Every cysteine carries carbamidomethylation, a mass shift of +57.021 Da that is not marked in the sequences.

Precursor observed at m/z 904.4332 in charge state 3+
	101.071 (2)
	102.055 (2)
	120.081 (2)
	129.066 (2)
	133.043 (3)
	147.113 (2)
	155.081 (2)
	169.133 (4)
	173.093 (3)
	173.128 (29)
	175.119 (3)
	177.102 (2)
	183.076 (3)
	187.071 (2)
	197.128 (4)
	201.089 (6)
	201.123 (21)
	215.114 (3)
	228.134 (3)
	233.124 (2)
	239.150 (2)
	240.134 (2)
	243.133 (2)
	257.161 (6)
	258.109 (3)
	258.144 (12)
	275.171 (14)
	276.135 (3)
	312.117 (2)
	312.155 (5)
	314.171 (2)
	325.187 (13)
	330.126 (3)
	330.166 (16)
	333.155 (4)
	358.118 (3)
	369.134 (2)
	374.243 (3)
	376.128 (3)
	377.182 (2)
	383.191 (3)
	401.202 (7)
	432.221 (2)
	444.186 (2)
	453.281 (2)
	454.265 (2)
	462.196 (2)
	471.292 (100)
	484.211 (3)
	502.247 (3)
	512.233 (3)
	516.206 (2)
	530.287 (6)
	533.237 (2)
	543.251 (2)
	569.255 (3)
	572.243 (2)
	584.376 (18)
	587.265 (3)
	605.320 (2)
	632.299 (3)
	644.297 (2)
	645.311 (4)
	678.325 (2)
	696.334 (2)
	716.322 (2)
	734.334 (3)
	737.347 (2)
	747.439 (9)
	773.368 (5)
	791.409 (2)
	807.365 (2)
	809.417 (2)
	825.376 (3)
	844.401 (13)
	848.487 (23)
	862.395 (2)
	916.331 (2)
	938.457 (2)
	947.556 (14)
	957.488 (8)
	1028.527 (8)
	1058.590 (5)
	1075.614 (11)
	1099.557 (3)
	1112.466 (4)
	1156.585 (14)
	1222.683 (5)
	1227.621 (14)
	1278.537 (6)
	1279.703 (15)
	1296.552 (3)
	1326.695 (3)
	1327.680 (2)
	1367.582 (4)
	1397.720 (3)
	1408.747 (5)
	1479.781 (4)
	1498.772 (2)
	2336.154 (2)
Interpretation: AGSCPVDGDGPVTTAVAGAALAQDAFHR, confident
Molecular formula: C114H179N35O40S | Monoisotopic mass: 2710.2769 Da | Backbone bonds with an ion: 17 of 27 | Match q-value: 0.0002 | Observed mass: 2710.278 Da | Order taken from the database: A1-G2, S3-C4, P5-V6, D7-V12, A25-H27
Marked peaks:
- y1, 175.119
- y4, 530.287
- y5, 645.311
- y6, 773.368
- y7, 844.401
- y8, 957.488
- y9, 1028.527
- y10, 1099.557
- y11, 1156.585
- y12, 1227.621
- y13, 1326.695
- y14, 1397.720
- y15, 1498.772
- y24, 2336.154
- b2, 129.066
- b4, 376.128
- b6, 572.243
- b12, 1112.466
- y16-H2O^2+, 791.409
- b4-H2O, 358.118
- b14-H2O, 1296.552
- b15-H2O, 1367.582
- a2, 101.071
- VAG internal, 228.134
- PVD internal, 312.155
- QDAF internal, 462.196
- imm F, 120.081
- imm C(cam), 133.043
Likely interfering peptide: SLEAEGFQVTYLPVQK, 2+, precursor 904.98. Ions: y1 147.113, b2 201.123, y2 275.171, b3 330.166, b4 401.202, y4 471.292, y5 584.376, b6 587.265, b7 734.334, y6 747.439, y7 848.487, b8 862.395, y8 947.556, y9 1075.614, y10 1222.683, y11 1279.703, y12 1408.747, y13 1479.781

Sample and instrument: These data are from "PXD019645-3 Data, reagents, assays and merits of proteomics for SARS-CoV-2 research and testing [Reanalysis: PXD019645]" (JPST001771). The protease here was trypsin. Note that the instrument was Orbitrap Fusion Lumos.